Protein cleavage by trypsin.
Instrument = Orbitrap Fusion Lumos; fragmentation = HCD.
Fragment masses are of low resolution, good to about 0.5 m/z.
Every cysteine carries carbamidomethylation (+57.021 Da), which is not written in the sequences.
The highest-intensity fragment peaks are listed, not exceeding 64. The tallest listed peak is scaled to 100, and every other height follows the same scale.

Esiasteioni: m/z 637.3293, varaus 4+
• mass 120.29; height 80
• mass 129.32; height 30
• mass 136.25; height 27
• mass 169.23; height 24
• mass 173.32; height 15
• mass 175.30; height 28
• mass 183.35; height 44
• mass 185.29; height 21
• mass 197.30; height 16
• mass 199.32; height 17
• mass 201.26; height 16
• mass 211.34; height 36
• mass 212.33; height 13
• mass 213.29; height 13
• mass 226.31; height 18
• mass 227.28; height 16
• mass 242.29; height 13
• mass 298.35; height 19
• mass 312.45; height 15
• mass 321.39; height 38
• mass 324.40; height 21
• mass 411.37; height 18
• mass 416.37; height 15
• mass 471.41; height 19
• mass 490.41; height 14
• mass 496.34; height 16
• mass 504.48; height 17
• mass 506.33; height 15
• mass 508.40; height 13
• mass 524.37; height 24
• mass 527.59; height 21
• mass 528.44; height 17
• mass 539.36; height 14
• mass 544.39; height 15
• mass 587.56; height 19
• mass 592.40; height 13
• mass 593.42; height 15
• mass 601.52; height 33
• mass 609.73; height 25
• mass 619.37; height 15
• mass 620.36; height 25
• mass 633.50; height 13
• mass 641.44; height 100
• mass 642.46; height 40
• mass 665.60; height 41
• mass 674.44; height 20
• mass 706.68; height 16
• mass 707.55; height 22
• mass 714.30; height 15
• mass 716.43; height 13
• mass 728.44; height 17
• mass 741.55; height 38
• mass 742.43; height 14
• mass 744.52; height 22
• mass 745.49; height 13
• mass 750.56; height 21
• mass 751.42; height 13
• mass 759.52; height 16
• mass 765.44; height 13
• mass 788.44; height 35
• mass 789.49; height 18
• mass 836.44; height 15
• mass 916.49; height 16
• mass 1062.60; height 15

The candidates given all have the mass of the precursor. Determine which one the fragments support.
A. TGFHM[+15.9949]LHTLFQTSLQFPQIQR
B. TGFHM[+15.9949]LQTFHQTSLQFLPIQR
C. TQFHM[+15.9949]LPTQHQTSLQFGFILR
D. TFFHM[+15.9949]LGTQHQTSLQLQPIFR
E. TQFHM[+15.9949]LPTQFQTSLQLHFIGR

Select A (TGFHM[+15.9949]LHTLFQTSLQFPQIQR). Tally of matched b and y ions: 14 for A, 8 for B, 4 for C, 6 for D and 3 for E.

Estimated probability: 0.99
Peaks accounted for: immonium F at 120.29, y(1) at 175.30, y(5)(2+) at 321.39, y(3) at 416.37, b(8)(2+) at 471.41, y(4) at 544.39, b(10)-H2O(2+) at 592.40, b(10)(2+) at 601.52, y(5) at 641.44, y(5) M+1 at 642.46, b(11)(2+) at 665.60, b(13)-H2O(2+) at 750.56, b(13)(2+) at 759.52, y(6) at 788.44, y(6) M+1 at 789.49, y(7) at 916.49